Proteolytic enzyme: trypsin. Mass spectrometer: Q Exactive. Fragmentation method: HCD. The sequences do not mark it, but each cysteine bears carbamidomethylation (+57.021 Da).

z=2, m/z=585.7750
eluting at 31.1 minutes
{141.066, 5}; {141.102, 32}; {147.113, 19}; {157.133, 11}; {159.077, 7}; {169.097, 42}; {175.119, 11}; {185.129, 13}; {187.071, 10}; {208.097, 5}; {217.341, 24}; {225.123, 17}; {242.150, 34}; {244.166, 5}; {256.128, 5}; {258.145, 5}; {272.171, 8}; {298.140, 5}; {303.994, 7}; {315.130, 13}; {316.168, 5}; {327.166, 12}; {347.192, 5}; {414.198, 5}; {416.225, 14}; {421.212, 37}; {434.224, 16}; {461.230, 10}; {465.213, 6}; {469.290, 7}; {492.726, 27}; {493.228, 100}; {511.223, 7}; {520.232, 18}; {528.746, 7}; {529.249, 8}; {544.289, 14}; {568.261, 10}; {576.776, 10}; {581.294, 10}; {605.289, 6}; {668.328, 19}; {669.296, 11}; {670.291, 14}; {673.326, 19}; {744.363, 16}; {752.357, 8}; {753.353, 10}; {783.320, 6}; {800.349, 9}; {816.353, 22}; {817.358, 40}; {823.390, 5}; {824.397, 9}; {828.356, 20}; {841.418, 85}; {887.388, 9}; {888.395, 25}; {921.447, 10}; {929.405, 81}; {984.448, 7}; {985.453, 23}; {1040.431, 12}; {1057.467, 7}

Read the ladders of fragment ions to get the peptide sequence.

Converting the precursor at m/z 585.7750 (2+) to neutral mass gives 1169.535 Da.

y ions read from the C-terminal end; the starting point is water plus a proton (19.018):
y1 147.113: +128.095 = K
y3 347.192: +200.079 = a gap that fits A + E (order open)
y4 434.224: +87.032 = S
y5 581.294: +147.070 = F
y6 668.328: +87.034 = S
y7 828.356: +160.028 = C(+57.02)
y8 929.405: +101.049 = T
y9 1057.467: +128.062 = Q
From the end of the y ladder to the whole peptide (MH+): 113.08 = L/I

Combined: LQTCSFS[200.079]K. These steps give only the mass of each gap. Any L could be I.

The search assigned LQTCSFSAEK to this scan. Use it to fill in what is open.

The gap of 200.079 is AE, calculated 200.080.
Calculated mass 1169.539 Da; observed 1169.535 Da.

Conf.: firm, 99%
Marked peaks: 147.11 y1+ +K, 347.19 y3+ +AE, 434.22 y4+ +S, 581.29 y5+ +F, 668.33 y6+ +S, 828.36 y7+ +C, 929.41 y8+ +T, 1057.47 y9+ +Q, 242.15 b2+ +LQ, 258.15 y2-H2O+, 1040.43 y9-NH3+, 520.23 y9-H2O++, 225.12 b2-NH3+, 576.78 p-H2O++